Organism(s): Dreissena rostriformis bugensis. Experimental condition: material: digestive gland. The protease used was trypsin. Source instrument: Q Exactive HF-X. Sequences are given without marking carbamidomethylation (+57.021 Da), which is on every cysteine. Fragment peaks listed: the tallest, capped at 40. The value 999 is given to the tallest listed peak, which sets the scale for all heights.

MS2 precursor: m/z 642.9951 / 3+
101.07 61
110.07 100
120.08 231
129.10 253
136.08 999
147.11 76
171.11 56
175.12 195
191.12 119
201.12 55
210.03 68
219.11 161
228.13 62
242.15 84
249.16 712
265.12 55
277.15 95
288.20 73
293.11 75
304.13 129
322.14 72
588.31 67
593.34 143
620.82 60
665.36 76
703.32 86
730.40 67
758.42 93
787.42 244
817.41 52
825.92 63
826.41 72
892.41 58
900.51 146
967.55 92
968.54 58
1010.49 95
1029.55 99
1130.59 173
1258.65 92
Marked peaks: 101.07 imm. Q; 110.07 imm. H; 120.08 imm. F; 136.08 imm. Y; 171.11 internal IG; 175.12 y1; 249.16 a2; 265.12 internal TY; 277.15 b2; 288.20 y2; 304.13 internal GTY-H2O; 322.14 internal GTY; 593.34 y5; 620.82 y11-H2O^2; 665.36 y12^2; 730.40 y6; 787.42 y7; 817.41 y15-NH3^2; 825.92 y15^2; 826.41 y15^2 13C; 900.51 y8; 1029.55 y9; 1130.59 y10; 1258.65 y11
Interpretation: YIGTYAQTELGHGTFIR (99%)
Modified residues: none
Elemental formula: C88H131N23O26
Monoisotopic mass: 1925.9636 Da
Matched intensity: 73%
Bond coverage: 11 of 16
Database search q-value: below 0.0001
Protein match: Acyl-coenzyme A oxidase (DPMN_183113, A0A9D4DHL7)
Location: 160-176
Neutral mass: 1925.963 Da